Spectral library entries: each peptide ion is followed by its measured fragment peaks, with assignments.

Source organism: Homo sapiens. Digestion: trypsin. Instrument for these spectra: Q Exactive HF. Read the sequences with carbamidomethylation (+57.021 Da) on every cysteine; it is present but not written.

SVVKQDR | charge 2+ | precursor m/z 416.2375
112.087 2 Imm-R-NH3
114.092 5
116.071 1
129.102 42
130.086 1
141.102 3
147.112 1
158.092 3 y1-NH3
159.000 1
159.113 100 a2
171.149 3
175.119 48 y1
183.149 1
187.108 35 b2
212.139 1
228.171 6 int(VK)
241.153 1
242.186 1
265.140 6 y4-NH3++
273.653 10 y4++
286.185 2
290.146 4 y2
303.213 1
323.187 22 y5++
372.184 1
372.723 3 y6++
399.271 4
400.193 2 y3-H2O
401.177 3 y3-NH3
407.727 1 parent-NH3++
418.204 28 y3
471.254 1 int(VKQD)
512.248 1
528.289 1 y4-H2O
529.274 4 y4-NH3
546.300 51 y4
604.302 1
620.280 2
628.342 5 y5-NH3
645.368 66 y5
Chance of being right: 0.99

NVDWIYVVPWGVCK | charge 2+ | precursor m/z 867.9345
104.053 3
120.081 7
129.102 12 y1-H2O
135.808 3
136.075 12 Imm-Y
140.117 3
147.113 4 y1
159.092 14 Imm-W
169.097 4
175.120 4
186.124 49 a2
197.090 4 b2-NH3
208.282 4
208.301 4
214.119 44 b2
242.147 4
272.175 6
274.118 5 int(DW-CO)
284.139 3 int(PW)
293.160 22
302.112 22 int(DW)
307.144 29 y2
321.155 40
329.145 39 b3
341.159 13 int(PWG)
348.126 4
386.165 3
412.231 6
415.198 13 int(DWI)
440.226 18 int(VPWG)
463.233 21 y4
468.224 73
498.093 4
515.224 15 b4
572.256 3
587.297 6
615.295 22
711.383 3
746.365 100 y6
828.719 3
845.432 24 y7
846.421 4
945.516 44
946.518 51
1107.551 20
1119.572 3
1120.548 13
1121.571 5
1220.649 5 y10
1266.641 6
1267.635 15
1268.616 6
1414.690 3
1415.708 4
Chance of being right: 0.99

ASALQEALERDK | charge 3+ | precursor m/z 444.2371
101.072 26 Imm-Q
102.055 4 Imm-E
113.071 15
113.375 3
120.081 65
129.103 26 y1-H2O
130.086 17 y1-NH3
131.081 58 a2
131.118 7
141.066 8 b2-H2O
145.966 7
147.113 21 y1
147.982 5
157.133 100 int(AL-CO)
159.076 31 b2
161.962 5
165.992 4
167.082 5
175.118 4
185.129 31 int(AL)
191.971 16
191.989 5
205.951 4
207.114 5
212.102 21 b3-H2O
216.010 4
225.996 8
230.114 5 b3
234.018 36
240.097 5 int(QE-H2O)
240.135 4
242.149 22 int(LQ)
251.974 4
258.108 15 int(QE)
260.196 4
262.013 20
276.010 17
279.969 7
294.022 6
294.181 5
313.186 4 int(ALQ)
322.017 64
343.197 4 b4
366.208 4 y6++
404.249 21
412.697 6
418.237 8 y3
421.718 13 y7-H2O++
435.234 16
476.747 6
477.236 14
485.750 26 y8-H2O++
486.243 48 y8-NH3++
494.754 19 y8++
519.281 5
533.780 4
547.283 20 y4
551.298 14 y9++
574.356 8
586.815 22 y10++
590.314 31
603.307 6
630.333 7 y11++
642.341 4
660.373 29 y5
661.365 5
685.388 14
702.419 4
703.398 25
731.405 51 y6
732.397 13
738.400 5
739.387 16
860.445 75 y7
971.477 23 y8-NH3
988.506 27 y8
Chance of being right: 0.99